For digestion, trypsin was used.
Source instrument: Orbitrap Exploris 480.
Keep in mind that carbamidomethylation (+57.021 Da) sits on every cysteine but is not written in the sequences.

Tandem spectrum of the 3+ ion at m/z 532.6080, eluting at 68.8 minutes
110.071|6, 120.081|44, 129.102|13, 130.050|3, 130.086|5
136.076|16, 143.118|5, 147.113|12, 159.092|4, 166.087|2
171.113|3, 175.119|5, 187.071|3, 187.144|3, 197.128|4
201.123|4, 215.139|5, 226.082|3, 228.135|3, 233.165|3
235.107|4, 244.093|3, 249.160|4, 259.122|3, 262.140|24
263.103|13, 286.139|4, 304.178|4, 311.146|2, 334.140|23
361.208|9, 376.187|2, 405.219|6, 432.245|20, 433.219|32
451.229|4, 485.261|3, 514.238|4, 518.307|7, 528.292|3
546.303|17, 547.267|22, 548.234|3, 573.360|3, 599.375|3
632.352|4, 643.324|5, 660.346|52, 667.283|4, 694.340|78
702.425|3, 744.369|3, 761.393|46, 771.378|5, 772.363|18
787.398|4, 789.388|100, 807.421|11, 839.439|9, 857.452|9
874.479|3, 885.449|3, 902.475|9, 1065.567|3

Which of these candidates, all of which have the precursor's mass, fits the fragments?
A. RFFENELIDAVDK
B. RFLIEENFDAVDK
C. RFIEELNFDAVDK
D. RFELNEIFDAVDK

The answer is RFELNEIFDAVDK, option D. How many b and y ions does each candidate match? 9 for A, 8 for B, 9 for C and 13 for D.

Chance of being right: 99%
What each peak is: 147.113 [y1], 262.140 [y2], 361.208 [y3], 432.245 [y4], 547.267 [y5], 694.340 [y6], 807.421 [y7], 304.178 [b2], 433.219 [b3], 546.303 [b4], 660.346 [b5], 789.388 [b6], 902.475 [b7], 129.102 [y1-H2O], 130.086 [y1-NH3], 528.292 [b4-H2O], 643.324 [b5-NH3], 771.378 [b6-H2O], 772.363 [b6-NH3], 885.449 [b7-NH3], 518.307 [a4], 632.352 [a5], 761.393 [a6], 874.479 [a7], 143.118 [internal-AV-CO], 171.113 [internal-AV], 187.071 [internal-DA], 226.082 [internal-NE-H2O], 228.135 [internal-LN], 235.107 [internal-FD-CO], 244.093 [internal-NE], 263.103 [internal-FD], 286.139 [internal-DAV], 334.140 [internal-FDA], 376.187 [internal-IFD], 120.081 [imm(F)]